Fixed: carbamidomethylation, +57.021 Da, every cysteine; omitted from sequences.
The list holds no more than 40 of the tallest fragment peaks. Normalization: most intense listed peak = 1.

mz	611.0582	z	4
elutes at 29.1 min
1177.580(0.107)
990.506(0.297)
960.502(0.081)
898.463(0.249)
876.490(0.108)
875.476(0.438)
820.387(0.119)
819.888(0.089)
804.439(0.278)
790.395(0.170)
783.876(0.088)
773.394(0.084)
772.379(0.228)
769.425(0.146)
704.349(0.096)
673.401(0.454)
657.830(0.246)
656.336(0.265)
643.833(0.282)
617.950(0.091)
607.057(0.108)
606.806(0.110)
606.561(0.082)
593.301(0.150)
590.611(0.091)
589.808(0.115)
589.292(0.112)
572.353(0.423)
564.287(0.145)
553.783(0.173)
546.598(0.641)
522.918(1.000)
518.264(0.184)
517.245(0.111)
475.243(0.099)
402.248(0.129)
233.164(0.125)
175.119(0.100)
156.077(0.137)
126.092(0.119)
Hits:
* RLEEQLEHAAHHDAMTGLLNR (confident, 99%)
PTMs: none
Molecular formula: C102H165N35O33S
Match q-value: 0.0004
Order not fixed by the main ion series: R1-Q5, G17-L18, L19-N20
Interpreted peaks:
175.119,y1
402.248,y3
572.353,y5
673.401,y6
804.439,y7
875.476,y8
990.506,y9
564.287,y10++
772.379,y14++
656.336,b5
769.425,b6
898.463,b7
518.264,b8++
553.783,b9++
1177.580,b10
657.830,b11++
783.876,b13++
522.918,b13+++
546.598,b14+++
606.561,parent-H2O++++
606.806,parent-NH3++++
607.057,parent-NH3++++ iso1

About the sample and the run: The study covers Escherichia coli and Saccharomyces cerevisiae. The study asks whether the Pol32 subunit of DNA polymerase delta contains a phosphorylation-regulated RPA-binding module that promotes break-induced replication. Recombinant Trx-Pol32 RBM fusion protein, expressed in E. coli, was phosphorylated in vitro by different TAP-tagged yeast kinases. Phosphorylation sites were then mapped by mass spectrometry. Experimental condition: material: recombinant Trx-Pol32 RBM (aa 248-264) fusion protein expressed in E. coli; treatment: in vitro kinase reaction with TAP-tagged Cdc5. The proteins were cleaved with trypsin. How were the spectra acquired? On Orbitrap Exploris 480, using HCD.